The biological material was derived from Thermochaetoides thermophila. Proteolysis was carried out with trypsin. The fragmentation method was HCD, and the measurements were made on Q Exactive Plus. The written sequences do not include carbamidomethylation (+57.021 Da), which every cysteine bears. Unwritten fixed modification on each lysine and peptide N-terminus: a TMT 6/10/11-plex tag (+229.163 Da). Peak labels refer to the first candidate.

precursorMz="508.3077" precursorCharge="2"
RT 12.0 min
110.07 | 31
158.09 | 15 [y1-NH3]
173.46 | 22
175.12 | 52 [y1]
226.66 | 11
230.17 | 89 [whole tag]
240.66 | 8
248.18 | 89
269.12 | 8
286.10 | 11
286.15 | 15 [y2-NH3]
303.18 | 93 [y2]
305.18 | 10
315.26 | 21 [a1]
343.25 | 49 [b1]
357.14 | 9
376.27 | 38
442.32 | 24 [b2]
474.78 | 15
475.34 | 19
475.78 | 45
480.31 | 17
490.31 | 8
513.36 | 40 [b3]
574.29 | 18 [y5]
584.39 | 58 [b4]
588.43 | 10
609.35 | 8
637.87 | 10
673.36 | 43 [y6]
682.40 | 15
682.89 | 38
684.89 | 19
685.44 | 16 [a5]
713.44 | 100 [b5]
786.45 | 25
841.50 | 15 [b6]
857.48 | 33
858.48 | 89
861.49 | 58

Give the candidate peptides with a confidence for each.
LVAAEQR
Match probability: 99%
Competing matches: none found